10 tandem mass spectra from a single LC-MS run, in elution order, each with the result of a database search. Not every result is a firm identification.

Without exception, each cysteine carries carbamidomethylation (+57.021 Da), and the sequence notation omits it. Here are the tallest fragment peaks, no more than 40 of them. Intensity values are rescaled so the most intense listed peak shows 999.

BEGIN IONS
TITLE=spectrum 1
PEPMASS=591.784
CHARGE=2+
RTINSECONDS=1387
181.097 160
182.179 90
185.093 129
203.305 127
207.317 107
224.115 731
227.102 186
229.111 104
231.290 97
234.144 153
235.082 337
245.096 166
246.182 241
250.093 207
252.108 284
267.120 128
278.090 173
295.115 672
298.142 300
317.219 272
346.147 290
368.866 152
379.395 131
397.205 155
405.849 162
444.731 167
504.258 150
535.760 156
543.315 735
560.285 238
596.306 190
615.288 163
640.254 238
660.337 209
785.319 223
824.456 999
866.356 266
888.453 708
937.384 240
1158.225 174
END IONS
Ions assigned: 246.182 = y2 +VK, 317.219 = y3 +A, 543.315 = y5 +PE, 888.453 = y8 +PM(ox)T, 444.731 = y8^2, 295.115 = b2 +(carb)-NH, 640.254 = b5 +PM(ox)T, 866.356 = b7 +PE, 937.384 = b8 +A, 824.456 = y8-64, 504.258 = y9-18^2, 278.090 = b2-17, 267.120 = a2, 298.142 = internal PEA, 346.147 = internal PM(ox)T
Best match: (carb)-NHPM(ox)TPEAVK - 35%

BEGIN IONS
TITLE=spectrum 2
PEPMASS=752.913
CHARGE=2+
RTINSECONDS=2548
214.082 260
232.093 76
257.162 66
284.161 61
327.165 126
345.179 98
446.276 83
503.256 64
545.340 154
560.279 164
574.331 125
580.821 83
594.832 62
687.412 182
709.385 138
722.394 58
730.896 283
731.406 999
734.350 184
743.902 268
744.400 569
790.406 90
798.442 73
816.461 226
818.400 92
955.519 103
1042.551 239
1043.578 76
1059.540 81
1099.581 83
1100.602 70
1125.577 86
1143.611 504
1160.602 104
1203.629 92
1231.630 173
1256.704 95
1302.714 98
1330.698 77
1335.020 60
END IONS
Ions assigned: 446.276 = y4, 574.331 = y5 +Q, 687.412 = y6 +I, 816.461 = y7 +E, 580.821 = y10^2 +TSR, 232.093 = b2 +(carb)-ST, 345.179 = b3 +I, 818.400 = b7, 1059.540 = b9 +IQ, 1160.602 = b10 +T, 1231.630 = b11 +A, 1330.698 = b12 +V, 257.162 = y2-17, 798.442 = y7-18, 955.519 = y8-17, 1042.551 = y9-17, 1143.611 = y10-17, 1256.704 = y11-17, 214.082 = b2-18, 327.165 = b3-18, 790.406 = a7, 1203.629 = a11, 743.902 = precursor-18^2, 744.400 = precursor-17^2
Best match: (carb)-STITSREIQTAVR - 85%
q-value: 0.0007

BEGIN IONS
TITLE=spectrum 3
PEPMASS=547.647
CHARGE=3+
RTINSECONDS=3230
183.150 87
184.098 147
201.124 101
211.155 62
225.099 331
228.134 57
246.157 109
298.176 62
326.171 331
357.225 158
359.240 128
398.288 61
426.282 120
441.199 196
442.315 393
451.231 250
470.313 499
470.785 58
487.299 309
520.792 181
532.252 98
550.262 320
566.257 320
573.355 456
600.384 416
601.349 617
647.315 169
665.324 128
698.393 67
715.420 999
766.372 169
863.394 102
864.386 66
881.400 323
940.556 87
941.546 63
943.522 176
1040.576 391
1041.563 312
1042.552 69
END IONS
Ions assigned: 246.157 = y2 +AR, 359.240 = y3 +L, 487.299 = y4 +Q, 600.384 = y5 +I, 943.522 = y7 +K(succ)D, 1040.576 = y8 +P, 520.792 = y8^2, 357.225 = b3 +RVT, 470.313 = b4 +I, 601.349 = b5 +M, 442.315 = a4, 573.355 = a5, 201.124 = internal VT, 298.176 = internal PK(succ)-28, 326.171 = internal PK(succ), 441.199 = internal PK(succ)D
Best match: RVTIMPK(succ)DIQLAR - 90%

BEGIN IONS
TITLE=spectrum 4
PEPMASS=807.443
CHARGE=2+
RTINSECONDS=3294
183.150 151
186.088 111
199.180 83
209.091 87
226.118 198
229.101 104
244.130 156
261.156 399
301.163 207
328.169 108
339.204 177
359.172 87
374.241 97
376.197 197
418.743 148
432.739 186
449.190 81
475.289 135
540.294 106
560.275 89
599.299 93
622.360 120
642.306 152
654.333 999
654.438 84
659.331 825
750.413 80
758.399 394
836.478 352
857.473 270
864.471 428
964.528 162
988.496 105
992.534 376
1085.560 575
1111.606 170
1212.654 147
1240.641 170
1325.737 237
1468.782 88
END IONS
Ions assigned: 261.156 = y2 +NK, 374.241 = y3 +L, 475.289 = y4 +T, 622.360 = y5 +F, 750.413 = y6 +Q, 301.163 = b2 +(carb)-TR, 540.294 = b5 +PAA, 654.333 = b6 +N, 376.197 = b7^2 +P, 864.471 = b8 +I, 432.739 = b8^2, 992.534 = b9 +Q, 1240.641 = b11 +FT, 244.130 = y2-17, 836.478 = a8, 1212.654 = a11, 186.088 = internal AN, 339.204 = internal PIQ
Best match: (carb)-TRPAANPIQFTLNK - 75%

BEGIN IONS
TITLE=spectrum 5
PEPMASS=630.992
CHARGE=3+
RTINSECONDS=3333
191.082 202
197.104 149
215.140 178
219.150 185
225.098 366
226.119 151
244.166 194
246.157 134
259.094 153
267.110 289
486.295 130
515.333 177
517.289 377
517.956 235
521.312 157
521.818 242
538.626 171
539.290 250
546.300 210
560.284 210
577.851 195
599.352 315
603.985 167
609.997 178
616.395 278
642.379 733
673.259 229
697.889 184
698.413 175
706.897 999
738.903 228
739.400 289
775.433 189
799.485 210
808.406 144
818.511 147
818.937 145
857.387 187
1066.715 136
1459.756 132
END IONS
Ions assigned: 616.395 = y5, 738.903 = y13^2, 538.626 = y14^3 +H, 191.082 = b1 +(carb)-F, 673.259 = b5, 857.387 = b7 +IA, 799.485 = y7-17, 1459.756 = y13-17, 706.897 = y13-64^2, 739.400 = y13^2 M+1
Best match: (carb)-FSHEEIAM(ox)ATVTALRR - 35%

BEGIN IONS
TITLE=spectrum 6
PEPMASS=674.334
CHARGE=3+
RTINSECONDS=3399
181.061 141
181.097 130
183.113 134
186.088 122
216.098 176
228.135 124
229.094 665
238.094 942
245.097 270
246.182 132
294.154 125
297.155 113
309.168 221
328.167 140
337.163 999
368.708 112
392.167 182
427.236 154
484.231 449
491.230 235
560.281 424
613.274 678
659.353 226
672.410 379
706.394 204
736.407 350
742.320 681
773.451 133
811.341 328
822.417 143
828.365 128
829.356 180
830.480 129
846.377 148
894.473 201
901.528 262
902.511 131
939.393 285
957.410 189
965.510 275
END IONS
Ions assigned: 246.182 = y2 +VK, 736.407 = y6, 368.708 = y6^2, 894.473 = y8 +GT, 965.510 = y9 +A, 238.094 = b2 +(carb)-GH, 337.163 = b3 +V, 484.231 = b4 +F, 613.274 = b5 +E, 742.320 = b6 +E, 829.356 = b7 +S, 957.410 = b8 +Q, 672.410 = y6-64, 830.480 = y8-64, 811.341 = b7-18, 939.393 = b8-18, 309.168 = a3, 216.098 = internal SQ, 228.135 = internal QV, 245.097 = internal PM(ox), 392.167 = internal PM(ox)F, 491.230 = internal PM(ox)FV
Best match: (carb)-GHVFEESQVAGTPM(ox)FVVK - 90%
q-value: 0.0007 | Species: Homo sapiens

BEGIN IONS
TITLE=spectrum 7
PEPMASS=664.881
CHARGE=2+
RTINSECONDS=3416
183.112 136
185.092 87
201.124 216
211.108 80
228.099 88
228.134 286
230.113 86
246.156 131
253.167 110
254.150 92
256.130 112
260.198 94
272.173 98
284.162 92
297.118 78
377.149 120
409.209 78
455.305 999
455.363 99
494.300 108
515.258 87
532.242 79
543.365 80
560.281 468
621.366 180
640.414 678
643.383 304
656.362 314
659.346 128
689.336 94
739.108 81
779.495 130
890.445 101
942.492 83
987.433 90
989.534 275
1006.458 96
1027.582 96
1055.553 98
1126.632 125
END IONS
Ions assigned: 543.365 = y5, 640.414 = y6 +P, 455.305 = y8^2 +LR, 689.336 = b5, 942.492 = b8 +PGV, 1055.553 = b9 +I, 779.495 = y7-17, 656.362 = precursor-17^2, 254.150 = internal PGV
Best match: (carb)-NFDLRPGVIVR - 60%

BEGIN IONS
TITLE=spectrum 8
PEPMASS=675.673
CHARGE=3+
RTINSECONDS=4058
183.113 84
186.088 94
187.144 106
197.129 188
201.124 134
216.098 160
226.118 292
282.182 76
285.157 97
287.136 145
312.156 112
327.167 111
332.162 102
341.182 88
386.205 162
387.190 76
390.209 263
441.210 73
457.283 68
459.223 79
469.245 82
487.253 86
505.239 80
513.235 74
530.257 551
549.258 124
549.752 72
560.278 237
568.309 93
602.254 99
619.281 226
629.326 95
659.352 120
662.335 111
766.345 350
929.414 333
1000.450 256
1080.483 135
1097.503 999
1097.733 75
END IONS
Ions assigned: 390.209 = y3 +SQR, 505.239 = y4 +D, 619.281 = y5 +N, 766.345 = y6 +F, 929.414 = y7 +Y, 1000.450 = y8 +A, 1097.503 = y9 +P, 549.258 = y9^2, 459.223 = b4, 530.257 = b5 +A, 629.326 = b6 +V, 602.254 = y5-17, 1080.483 = y9-17, 226.118 = b2-18, 327.167 = b3-18, 441.210 = b4-18, 513.235 = b5-17, 183.113 = internal VT-18, 186.088 = internal NA, 197.129 = internal VP, 201.124 = internal VT, 216.098 = internal TN, 285.157 = internal NAV, 287.136 = internal TNA, 332.162 = internal PAY, 386.205 = internal VTNA
Best match: (carb)-TVTNAVVTVPAYFNDSQR - 85%
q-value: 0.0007 | Species: Homo sapiens

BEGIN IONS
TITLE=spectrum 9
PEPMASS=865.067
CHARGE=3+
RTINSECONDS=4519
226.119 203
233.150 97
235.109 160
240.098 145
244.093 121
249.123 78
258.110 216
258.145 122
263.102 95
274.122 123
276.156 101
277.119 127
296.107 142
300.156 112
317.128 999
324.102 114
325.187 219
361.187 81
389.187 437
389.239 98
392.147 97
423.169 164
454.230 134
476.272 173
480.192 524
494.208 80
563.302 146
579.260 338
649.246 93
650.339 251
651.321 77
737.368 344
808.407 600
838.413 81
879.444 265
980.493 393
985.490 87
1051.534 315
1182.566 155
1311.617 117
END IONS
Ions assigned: 276.156 = y2 +EK, 389.239 = y3 +L, 476.272 = y4 +S, 563.302 = y5 +S, 650.339 = y6 +S, 737.368 = y7 +S, 808.407 = y8 +A, 879.444 = y9 +A, 980.493 = y10 +T, 1051.534 = y11 +A, 1182.566 = y12 +M, 1311.617 = y13 +E, 317.128 = b2 +(carb)-LC, 480.192 = b3 +Y, 579.260 = b4 +V, 258.145 = y2-18, 235.109 = internal DF-28, 240.098 = internal EQ-18, 249.123 = internal FE-28, 258.110 = internal EQ, 263.102 = internal DF, 277.119 = internal FE, 296.107 = internal CY-28, 300.156 = internal ALD, 324.102 = internal CY, 392.147 = internal DFE, 423.169 = internal CYV, 494.208 = internal CYVA
Best match: (carb)-LCYVALDFEQEMATAASSSSLEK - 85%
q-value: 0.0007

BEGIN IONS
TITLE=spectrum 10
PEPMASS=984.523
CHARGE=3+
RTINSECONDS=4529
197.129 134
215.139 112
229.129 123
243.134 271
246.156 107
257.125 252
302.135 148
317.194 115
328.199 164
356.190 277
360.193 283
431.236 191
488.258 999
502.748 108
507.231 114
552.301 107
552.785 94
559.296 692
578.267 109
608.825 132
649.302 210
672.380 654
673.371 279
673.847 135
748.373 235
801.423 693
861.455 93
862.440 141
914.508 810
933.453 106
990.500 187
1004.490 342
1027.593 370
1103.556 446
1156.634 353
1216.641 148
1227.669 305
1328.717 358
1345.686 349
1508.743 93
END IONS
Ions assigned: 197.129 = b2 +PV, 360.193 = b3 +Y, 507.231 = b4 +M(ox), 578.267 = b5 +A, 649.302 = b6 +A, 748.373 = b7 +V, 861.455 = b8 +L, 990.500 = b9 +E
Best match: PVYM(ox)AAVLEYLTAEILELAGNAARDNK - 85%
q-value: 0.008

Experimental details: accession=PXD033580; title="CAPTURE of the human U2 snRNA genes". Species: Homo sapiens. CRISPR affinity purification in situ of regulatory elements (CAPTURE) was used to identify proteins associated with the tandemly repeated human U2 snRNA genes. HEK293 cells stably expressing biotinylated dCas9 and BirA were transfected with a guide RNA targeting the distal sequence element (DSE, guide 3) or the proximal sequence element (PSE, guide 6), or left without guide as a negative control. Crosslinked chromatin was pulled down with streptavidin and the proteins were identified by mass spectrometry. Experimental condition: strain: HEK293 stably expressing dCas9BAP and BirA; material: crosslinked chromatin; treatment: no guide (dCas9 alone); extract: streptavidin pull-down of biotinylated dCas9 (CAPTURE). The enzyme used for digestion was trypsin. These are HCD spectra acquired on Q Exactive.